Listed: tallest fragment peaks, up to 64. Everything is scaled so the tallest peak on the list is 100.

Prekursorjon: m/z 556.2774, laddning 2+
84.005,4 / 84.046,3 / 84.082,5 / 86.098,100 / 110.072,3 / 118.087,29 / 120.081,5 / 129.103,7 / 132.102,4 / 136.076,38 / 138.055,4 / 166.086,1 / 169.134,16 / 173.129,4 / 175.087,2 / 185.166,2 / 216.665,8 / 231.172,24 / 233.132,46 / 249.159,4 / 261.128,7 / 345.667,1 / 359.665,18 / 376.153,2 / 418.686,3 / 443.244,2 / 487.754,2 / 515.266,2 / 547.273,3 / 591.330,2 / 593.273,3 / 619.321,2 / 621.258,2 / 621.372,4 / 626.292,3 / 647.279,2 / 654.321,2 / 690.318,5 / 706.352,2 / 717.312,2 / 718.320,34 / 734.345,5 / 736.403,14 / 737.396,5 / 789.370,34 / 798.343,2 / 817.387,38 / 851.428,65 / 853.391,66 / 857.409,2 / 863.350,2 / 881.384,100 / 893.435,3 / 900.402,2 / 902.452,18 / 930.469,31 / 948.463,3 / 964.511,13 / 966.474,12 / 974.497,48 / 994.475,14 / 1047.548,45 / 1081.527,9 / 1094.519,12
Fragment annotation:
- y1 +V, 118.087
- y2 +L, 231.172
- y5 +RAY, 621.372
- y6 +D, 736.403
- y7 +D, 851.428
- y8 +L, 964.511
- b2 +M[+15.9949]L, 261.128
- b3 +D, 376.153
- b5 +DR, 647.279
- b6 +A, 718.320
- b6²⁺, 359.665
- b7 +Y, 881.384
- b8 +L, 994.475
- b6-CH4SO, 654.321
- b7-CH4SO, 817.387
- b8-CH4SO, 930.469
- a2, 233.132
- a7, 853.391
- a8, 966.474
- precursor-H2O²⁺, 547.273
- L/I immonium, 86.098
- Y immonium, 136.076
Potential peptides:
1. M[+15.9949]LDDRAYLV (99%)
PTMs: oxidation on M1; Molecular formula: C48H78N12O16S; Monoisotopic mass: 1110.5379 Da; Intensity explained: 69%; Cleavages seen: 8 of 8; From protein: Nucleoporin NUP188 (NUP188, Q5SRE5); Species: Homo sapiens; Order not fixed by the main ion series: none

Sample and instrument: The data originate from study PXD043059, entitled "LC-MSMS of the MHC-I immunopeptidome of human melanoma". Organism(s): Homo sapiens. Sample details: extract: MHC class I immunoprecipitated peptides. Enzyme field: none; sample not digested. The experiment used orbitrap as its mass spectrometer.